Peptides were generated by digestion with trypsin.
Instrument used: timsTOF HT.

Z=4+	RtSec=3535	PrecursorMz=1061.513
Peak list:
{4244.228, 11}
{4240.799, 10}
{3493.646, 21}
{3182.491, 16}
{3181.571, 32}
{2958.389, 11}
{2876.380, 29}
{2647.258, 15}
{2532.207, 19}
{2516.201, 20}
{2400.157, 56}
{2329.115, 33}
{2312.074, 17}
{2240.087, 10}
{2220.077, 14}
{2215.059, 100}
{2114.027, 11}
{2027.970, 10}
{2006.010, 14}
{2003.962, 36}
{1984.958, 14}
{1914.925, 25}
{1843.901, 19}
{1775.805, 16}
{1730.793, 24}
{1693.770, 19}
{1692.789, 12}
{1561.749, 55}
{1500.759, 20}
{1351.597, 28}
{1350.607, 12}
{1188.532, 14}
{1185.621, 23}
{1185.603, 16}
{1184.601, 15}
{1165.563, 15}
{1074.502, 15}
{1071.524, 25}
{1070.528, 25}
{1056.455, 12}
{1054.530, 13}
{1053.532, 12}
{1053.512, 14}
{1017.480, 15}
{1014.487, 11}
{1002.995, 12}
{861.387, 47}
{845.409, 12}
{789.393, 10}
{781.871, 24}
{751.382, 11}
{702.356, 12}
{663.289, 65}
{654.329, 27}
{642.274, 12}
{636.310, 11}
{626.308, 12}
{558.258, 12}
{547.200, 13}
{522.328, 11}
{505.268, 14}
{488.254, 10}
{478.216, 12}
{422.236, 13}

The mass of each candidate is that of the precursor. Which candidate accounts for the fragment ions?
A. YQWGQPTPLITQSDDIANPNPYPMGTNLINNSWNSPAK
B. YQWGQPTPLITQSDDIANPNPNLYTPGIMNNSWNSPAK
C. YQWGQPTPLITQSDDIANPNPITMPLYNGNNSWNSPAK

C

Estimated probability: 99%
Identified fragments: 702.356 is y_6 | 789.393 is y_7 | 1017.480 is y_9 | 1074.502 is y_10 | 1188.532 is y_11 | 1351.597 is y_12 | 1561.749 is y_14 | 1692.789 is y_15 | 2003.962 is y_18 | 2215.059 is y_20 | 2329.115 is y_21 | 2400.157 is y_22 | 2958.389 is y_27 | 478.216 is b_3 | 663.289 is b_5 | 861.387 is b_7 | 1071.524 is b_9 | 1184.601 is b_10 | 1500.759 is b_13 | 1730.793 is b_15 | 1843.901 is b_16 | 1914.925 is b_17 | 2240.087 is b_20 | 1775.805 is y_16-18 | 2312.074 is y_21-17 | 1053.512 is b_9-18 | 488.254 is PLYN internal | 522.328 is PTPLI internal | 654.329 is PNPITM internal | 1185.603 is b_10 M+1